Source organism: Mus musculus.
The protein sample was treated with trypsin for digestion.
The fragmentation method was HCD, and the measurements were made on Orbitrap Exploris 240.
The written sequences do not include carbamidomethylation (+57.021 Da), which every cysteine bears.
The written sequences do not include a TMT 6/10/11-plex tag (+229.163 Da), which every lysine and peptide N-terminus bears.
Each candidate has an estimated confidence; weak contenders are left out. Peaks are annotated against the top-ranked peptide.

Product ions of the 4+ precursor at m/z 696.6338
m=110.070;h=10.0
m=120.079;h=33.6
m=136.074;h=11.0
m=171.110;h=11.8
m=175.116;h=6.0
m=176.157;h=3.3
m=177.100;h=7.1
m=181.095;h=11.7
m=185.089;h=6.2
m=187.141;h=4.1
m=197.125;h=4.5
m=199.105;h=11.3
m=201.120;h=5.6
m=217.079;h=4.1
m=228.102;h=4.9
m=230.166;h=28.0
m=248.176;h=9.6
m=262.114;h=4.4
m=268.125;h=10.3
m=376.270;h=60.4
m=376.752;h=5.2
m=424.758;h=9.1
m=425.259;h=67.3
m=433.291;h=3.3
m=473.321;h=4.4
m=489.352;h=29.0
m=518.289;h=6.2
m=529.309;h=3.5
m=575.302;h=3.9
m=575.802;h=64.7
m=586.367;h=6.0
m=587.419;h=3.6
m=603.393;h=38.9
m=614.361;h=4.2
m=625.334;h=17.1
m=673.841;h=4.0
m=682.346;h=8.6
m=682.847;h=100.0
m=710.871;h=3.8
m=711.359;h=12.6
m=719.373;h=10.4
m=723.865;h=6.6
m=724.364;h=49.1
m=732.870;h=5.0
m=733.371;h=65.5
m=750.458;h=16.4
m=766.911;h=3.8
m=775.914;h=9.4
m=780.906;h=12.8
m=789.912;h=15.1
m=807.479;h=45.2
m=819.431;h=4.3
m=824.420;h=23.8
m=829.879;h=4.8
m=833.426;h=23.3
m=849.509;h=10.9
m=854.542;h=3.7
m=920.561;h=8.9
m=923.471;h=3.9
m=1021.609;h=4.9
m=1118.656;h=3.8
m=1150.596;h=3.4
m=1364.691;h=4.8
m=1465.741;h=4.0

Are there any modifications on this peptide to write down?
Yes, report deamidation on N3.

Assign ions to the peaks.
376.270 (y(1)), 489.352 (y(2)), 603.393 (y(3)), 750.458 (y(4)), 807.479 (y(5)), 920.561 (y(6)), 1021.609 (y(7)), 1118.656 (y(8)), 587.419 (b(1)), 849.509 (b(3)), 425.259 (b(3)^2+), 518.289 (b(5)^2+), 1150.596 (b(6)), 575.802 (b(6)^2+), 625.334 (b(7)^2+), 1364.691 (b(8)), 682.847 (b(8)^2+), 1465.741 (b(9)), 733.371 (b(9)^2+), 789.912 (b(10)^2+), 833.426 (b(11)^2+), 586.367 (y(3)-NH3), 673.841 (b(8)-H2O^2+), 724.364 (b(9)-H2O^2+), 780.906 (b(10)-H2O^2+), 824.420 (b(11)-H2O^2+), 923.471 (b(13)-H2O^2+), 171.110 (int. LG), 181.095 (int. PT-H2O), 185.089 (int. SP), 199.105 (int. PT), 201.120 (int. IS), 217.079 (int. DT), 262.114 (int. FN), 120.079 (F immonium), 230.166 (cleaved tag)

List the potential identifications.
1. KFN[Deamidated]GEDVDTISPTLGFNIK, probability 98%

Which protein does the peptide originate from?
ADP-ribosylation factor-like protein 2 (Arl2, Q9D0J4), residues 35 to 53.

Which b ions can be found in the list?
b1, b3, b5, b6, b7, b8, b9, b10 and b11.